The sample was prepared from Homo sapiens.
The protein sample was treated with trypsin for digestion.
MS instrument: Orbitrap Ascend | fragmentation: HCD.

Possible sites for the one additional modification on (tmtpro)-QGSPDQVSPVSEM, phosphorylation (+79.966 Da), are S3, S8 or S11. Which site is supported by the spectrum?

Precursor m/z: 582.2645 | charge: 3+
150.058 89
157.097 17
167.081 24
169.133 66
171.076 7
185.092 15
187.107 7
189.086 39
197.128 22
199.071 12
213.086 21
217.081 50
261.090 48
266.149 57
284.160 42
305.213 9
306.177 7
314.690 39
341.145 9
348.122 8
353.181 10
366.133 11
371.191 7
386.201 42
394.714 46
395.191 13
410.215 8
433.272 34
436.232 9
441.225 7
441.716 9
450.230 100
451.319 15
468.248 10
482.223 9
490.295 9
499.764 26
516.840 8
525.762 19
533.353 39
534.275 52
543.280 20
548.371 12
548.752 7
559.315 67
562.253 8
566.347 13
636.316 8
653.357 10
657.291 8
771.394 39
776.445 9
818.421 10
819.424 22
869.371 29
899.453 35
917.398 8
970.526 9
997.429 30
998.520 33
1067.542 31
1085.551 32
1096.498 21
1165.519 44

The observation of b5 at 869.371, b6 at 997.429 and b7 at 1096.498 is consistent with S3 and inconsistent with S8. The ion evidence from b5 at 869.371, b6 at 997.429 and b7 at 1096.498 matches a modified S3 and not a modification on S11. Modification site S3, peptide (tmtpro)-QGS(ph)PDQVSPVSEM.

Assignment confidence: high
Matched peaks: y1 150.06, y3 366.13, y5 562.25, b1 433.27, b2 490.30, b3 657.29, b5 869.37, b6 997.43, b7 1096.50, y2-H2O 261.09, y3-H2O 348.12, b3-H3PO4 559.32, b5-H3PO4 771.39, b6-H3PO4 899.45, b7-H3PO4 998.52, b8-H3PO4 1085.55, b8-H2O 1165.52, int VSP-H2O 266.15, int VSP 284.16, int PDQ 341.15, int SPVS 371.19, whole tag 305.21